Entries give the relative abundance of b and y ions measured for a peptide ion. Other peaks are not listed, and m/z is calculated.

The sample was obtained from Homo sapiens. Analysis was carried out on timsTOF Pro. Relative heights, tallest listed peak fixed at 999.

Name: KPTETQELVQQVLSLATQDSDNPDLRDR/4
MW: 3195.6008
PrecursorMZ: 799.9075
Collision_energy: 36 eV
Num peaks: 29
407.701 305 b(7)++
443.230 402 y(7)++
464.243 796 b(8)++
544.260 462 y(9)++
559.331 278 y(4)
577.806 555 b(10)++
601.773 314 y(10)++
641.836 781 b(11)++
665.803 472 y(11)++
685.352 500 b(6)
691.370 592 b(12)++
716.327 430 y(12)++
751.845 638 y(13)++
771.411 416 y(6)
791.428 453 b(14)++
808.387 513 y(14)++
814.394 638 b(7)
851.903 819 y(15)++
885.454 143 y(7)
908.445 999 y(16)++
927.478 624 b(8)
957.979 439 y(17)++
1022.009 398 y(18)++
1026.547 606 b(9)
1086.038 559 y(19)++
1154.605 245 b(10)
1202.540 296 y(10)
1282.664 222 b(11)
1381.732 347 b(12)

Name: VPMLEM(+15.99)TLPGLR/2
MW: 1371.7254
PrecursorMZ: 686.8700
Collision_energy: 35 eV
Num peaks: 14
345.224 442 y(3)
441.253 836 b(4)
442.277 754 y(4)
555.361 591 y(5)
570.296 523 b(5)
656.409 421 y(6)
717.331 999 b(6)
803.444 482 y(7)
818.379 367 b(7)
931.463 482 b(8)
932.487 768 y(8)
1028.516 401 b(9)
1045.571 313 y(9)
1176.612 693 y(10)

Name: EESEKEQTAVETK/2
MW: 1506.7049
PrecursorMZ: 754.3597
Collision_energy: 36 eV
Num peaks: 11
476.271 83 y(4)
547.309 851 y(5)
648.356 999 y(6)
732.305 759 b(6)
776.415 462 y(7)
860.363 749 b(7)
905.457 620 y(8)
1032.448 574 b(9)
1033.552 518 y(9)
1260.559 592 b(11)
1361.607 398 b(12)

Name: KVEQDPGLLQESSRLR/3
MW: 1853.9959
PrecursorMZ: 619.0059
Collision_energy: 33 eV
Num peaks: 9
434.232 751 b(8)++
619.325 744 b(11)++
747.411 715 y(6)
814.424 999 y(14)++
840.949 977 b(15)++
863.958 839 y(15)++
867.457 489 b(8)
875.469 481 y(7)
980.541 940 b(9)

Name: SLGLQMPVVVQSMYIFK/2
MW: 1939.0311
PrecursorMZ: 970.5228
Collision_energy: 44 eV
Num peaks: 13
258.145 880 b(3)
371.229 611 b(4)
499.287 975 b(5)
630.328 642 b(6)
701.369 999 y(5)
788.401 745 y(6)
826.449 690 b(8)
916.460 729 y(7)
1015.528 420 y(8)
1114.597 357 y(9)
1310.718 738 y(11)
1441.758 555 y(12)
1569.817 159 y(13)

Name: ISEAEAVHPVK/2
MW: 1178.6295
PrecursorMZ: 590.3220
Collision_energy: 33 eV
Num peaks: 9
343.234 658 y(3)
480.293 615 y(4)
579.361 726 y(5)
601.283 879 b(6)
700.351 478 b(7)
779.441 999 y(7)
850.478 692 y(8)
979.521 487 y(9)
1066.553 521 y(10)

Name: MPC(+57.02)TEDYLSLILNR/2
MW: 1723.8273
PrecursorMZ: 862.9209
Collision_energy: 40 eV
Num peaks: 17
289.162 610 y(2)
389.131 785 b(3)
402.246 808 y(3)
490.179 595 b(4)
515.330 854 y(4)
619.221 602 b(5)
628.414 785 y(5)
715.446 877 y(6)
734.248 999 b(6)
828.530 427 y(7)
897.312 671 b(7)
991.594 892 y(8)
1010.396 297 b(8)
1106.620 564 y(9)
1235.663 236 y(10)
1336.711 579 y(11)
1496.741 191 y(12)

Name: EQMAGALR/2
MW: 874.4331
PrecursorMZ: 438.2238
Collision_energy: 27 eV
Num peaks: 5
288.203 999 y(2)
416.262 948 y(4)
487.299 902 y(5)
618.339 444 y(6)
746.398 338 y(7)

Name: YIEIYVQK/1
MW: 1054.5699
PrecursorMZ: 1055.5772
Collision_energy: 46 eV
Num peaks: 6
406.197 842 b(3)
519.281 497 b(4)
537.303 464 y(4)
682.345 999 b(5)
781.413 113 b(6)
909.472 275 b(7)

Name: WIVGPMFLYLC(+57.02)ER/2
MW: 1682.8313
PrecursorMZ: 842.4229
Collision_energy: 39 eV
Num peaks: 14
300.171 688 b(2)
399.239 999 b(3)
456.261 725 b(4)
464.192 847 y(3)
577.276 639 y(4)
684.354 384 b(6)
740.340 828 y(5)
831.422 195 b(7)
853.424 390 y(6)
1000.492 146 y(7)
1131.533 134 y(8)
1228.585 268 y(9)
1285.607 542 y(10)
1384.675 743 y(11)

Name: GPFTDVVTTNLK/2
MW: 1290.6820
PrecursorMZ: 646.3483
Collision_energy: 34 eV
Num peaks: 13
302.150 734 b(3)
403.198 650 b(4)
475.287 999 y(4)
518.225 341 b(5)
576.335 682 y(5)
617.293 233 b(6)
675.404 297 y(6)
716.361 221 b(7)
774.472 570 y(7)
889.499 449 y(8)
990.547 634 y(9)
1032.500 201 b(10)
1137.615 718 y(10)

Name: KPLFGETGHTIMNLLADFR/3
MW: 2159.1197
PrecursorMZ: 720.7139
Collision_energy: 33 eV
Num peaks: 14
508.251 434 y(4)
621.336 415 y(5)
672.372 801 b(6)
713.861 207 b(13)++
734.420 226 y(6)
770.403 886 b(14)++
773.419 443 b(7)
837.917 594 y(15)++
848.462 547 y(7)
911.451 490 y(16)++
919.977 999 b(17)++
979.503 650 y(8)
1016.520 443 y(18)++
1092.587 94 y(9)